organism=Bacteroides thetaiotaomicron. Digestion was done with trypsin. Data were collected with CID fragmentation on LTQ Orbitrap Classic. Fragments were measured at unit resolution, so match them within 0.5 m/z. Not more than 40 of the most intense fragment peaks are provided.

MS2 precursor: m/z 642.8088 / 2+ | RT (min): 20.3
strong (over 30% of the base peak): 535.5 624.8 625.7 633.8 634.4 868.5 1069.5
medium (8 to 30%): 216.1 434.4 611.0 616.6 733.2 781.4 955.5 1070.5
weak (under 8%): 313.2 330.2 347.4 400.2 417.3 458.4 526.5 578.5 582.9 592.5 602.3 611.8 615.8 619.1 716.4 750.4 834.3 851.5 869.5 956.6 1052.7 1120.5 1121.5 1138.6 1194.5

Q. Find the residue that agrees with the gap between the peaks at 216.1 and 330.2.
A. Gap of 114.1 observed, consistent with residue mass 114.0 for asparagine (N).

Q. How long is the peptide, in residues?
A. Peptide length = 12 residues.

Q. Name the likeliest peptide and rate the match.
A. TNNSSM(+15.99)VTSSLK
Posterior probability: 99%

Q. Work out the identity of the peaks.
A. b2+ = 216.1 | b3-NH3+ = 313.2 | b3+ = 330.2 | y3+ = 347.4 | b4-NH3+ = 400.2 | y4+ = 434.4 | y5+ or y10++ = 535.5 | y11++ = 592.5 | y6-H2O+ = 616.6 | precursor-H2O++ = 633.8 | y6+ = 634.4 | b7-NH3+ = 733.2 | b7+ = 750.4 | y7+ = 781.4 | b8-NH3+ = 834.3 | y8+ = 868.5 | y8+ isotope = 869.5 | y9+ = 955.5 | y9+ isotope = 956.6 | y10-NH3+ = 1052.7 | y10+ = 1069.5 | y10+ isotope = 1070.5 | b11-H2O+ = 1120.5 | b11-NH3+ = 1121.5 | b11+ = 1138.6

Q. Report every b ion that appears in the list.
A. b2, b3, b7 and b11.

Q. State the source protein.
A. Tetratricopeptide repeat protein (KQP74_18415, A0AB38UAX9), residues 519 to 530; it is shared, with other genes numbering 2.